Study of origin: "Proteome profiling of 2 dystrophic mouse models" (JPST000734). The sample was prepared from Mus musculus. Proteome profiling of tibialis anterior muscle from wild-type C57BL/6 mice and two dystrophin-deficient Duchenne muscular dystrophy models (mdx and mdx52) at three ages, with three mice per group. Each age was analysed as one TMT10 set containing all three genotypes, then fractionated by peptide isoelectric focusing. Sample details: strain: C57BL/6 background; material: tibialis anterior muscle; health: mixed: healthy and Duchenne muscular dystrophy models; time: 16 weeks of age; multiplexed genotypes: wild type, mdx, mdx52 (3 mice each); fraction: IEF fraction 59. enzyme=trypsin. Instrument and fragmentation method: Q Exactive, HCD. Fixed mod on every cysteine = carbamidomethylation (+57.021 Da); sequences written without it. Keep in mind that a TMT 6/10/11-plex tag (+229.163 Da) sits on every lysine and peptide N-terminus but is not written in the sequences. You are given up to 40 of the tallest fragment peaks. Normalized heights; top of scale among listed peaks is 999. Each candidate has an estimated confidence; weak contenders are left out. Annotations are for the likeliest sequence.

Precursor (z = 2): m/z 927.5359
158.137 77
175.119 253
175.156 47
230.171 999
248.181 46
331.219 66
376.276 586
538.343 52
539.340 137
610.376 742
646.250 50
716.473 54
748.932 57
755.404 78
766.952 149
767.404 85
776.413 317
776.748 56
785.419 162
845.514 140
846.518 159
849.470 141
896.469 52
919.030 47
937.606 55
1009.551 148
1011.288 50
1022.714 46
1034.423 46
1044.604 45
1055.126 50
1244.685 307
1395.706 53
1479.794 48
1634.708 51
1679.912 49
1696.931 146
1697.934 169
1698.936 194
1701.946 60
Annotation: [(376.276, "y1"), (539.340, "y2"), (610.376, "y3"), (896.469, "y6"), (1009.551, "y7"), (716.473, "b2"), (845.514, "b3"), (1244.685, "b7"), (331.219, "a1"), (230.171, "whole tag")]
Candidates, best first:
  EKELGNDAYK	confident, 99%
PTMs: only the fixed ones
Elemental formula: C74[13C]12H139N16[15N]3O25
Monoisotopic mass: 1853.0503 Da
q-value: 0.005
Protein: Stress-induced-phosphoprotein 1 (Stip1, Q60864)
Location: 228-237
Protein's organism: Mus musculus
Measured neutral mass: 1853.057 Da